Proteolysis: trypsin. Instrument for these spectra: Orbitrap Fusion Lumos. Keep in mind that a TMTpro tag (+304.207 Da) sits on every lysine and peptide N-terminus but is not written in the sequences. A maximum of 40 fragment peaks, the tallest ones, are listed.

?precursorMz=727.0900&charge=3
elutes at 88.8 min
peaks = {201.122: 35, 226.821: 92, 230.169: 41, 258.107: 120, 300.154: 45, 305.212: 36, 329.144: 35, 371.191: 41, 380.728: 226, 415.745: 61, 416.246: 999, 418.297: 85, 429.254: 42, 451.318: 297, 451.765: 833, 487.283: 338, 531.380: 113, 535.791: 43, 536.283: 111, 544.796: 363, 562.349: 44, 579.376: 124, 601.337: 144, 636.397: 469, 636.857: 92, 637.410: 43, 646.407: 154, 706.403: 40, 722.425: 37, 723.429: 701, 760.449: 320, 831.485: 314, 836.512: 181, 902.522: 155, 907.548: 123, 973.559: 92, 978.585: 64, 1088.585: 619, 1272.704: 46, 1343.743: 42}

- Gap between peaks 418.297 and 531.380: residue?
  The two peaks differ by 113.083; this matches leucine or isoleucine (L/I), residue mass 113.084.

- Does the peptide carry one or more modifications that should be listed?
  None to report.

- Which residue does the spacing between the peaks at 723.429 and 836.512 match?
  Gap of 113.083 observed, consistent with residue mass 113.084 for leucine or isoleucine (L/I).

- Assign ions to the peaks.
  201.122 = internal-IS, 258.107 = internal-AAD, 300.154 = internal-ADL, 305.212 = tag ion, 329.144 = internal-AAAD, 371.191 = internal-AADL, 418.297 = b1, 451.318 = y1, 531.380 = b2, 562.349 = y2-NH3, 579.376 = y2, 636.397 = y3, 646.407 = b3, 706.403 = y4-NH3, 723.429 = y4, 760.449 = b4, 831.485 = b5, 836.512 = y5, 902.522 = b6, 907.548 = y6, 973.559 = b7, 978.585 = y7, 1088.585 = b8, 1272.704 = b10, 1343.743 = b11

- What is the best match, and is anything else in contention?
  LLDNAAADLAAISGQK (confidence 99%)

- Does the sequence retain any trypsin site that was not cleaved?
  None present.

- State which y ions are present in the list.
  y1, y2, y3, y4, y5, y6 and y7.

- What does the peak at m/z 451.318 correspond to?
  Assignment for m/z 451.318: y1, i.e. the last residue (K), charge 1+.

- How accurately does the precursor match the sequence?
  Error -1.1 ppm vs. calculated m/z 727.0908.